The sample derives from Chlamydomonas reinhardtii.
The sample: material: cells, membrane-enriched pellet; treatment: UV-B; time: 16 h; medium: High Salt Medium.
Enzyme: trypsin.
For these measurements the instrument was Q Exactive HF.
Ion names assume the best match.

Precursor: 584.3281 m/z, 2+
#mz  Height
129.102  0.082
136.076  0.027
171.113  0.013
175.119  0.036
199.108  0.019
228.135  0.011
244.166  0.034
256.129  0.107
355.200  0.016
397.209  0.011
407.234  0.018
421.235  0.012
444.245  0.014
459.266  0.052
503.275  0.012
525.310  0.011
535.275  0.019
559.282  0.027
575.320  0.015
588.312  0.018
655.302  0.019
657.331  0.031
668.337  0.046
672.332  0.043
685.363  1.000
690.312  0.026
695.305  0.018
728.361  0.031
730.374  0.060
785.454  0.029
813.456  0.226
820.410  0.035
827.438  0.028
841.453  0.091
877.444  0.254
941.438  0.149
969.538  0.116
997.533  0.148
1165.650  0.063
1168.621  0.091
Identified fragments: y1 +R = 175.12, y4 +AVN = 459.27, y5 +E = 588.31, y6 +P = 685.36, y7 +K = 813.46, y7^2 = 407.23, y9 +GV = 969.54, b2 +(fo)-AV = 199.11, b3 +G = 256.13, b4 +V = 355.20, y6-NH3 = 668.34, a2 = 171.11, a3 = 228.14, precursor-H2O^2 = 575.32, int. PEAV = 397.21
Best match: (fo)-AVGVKPEAVNR (85%)
Mods: formylation on the N-terminus; Molecular formula: C50H86N16O16; Calculated mass: 1166.6408 Da; Error: +0.7 ppm; Backbone bonds with an ion: 7 of 10; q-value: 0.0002; Source protein: Uncharacterized protein (CHLRE_13g562850v5, A8HR79); Species: Chlamydomonas reinhardtii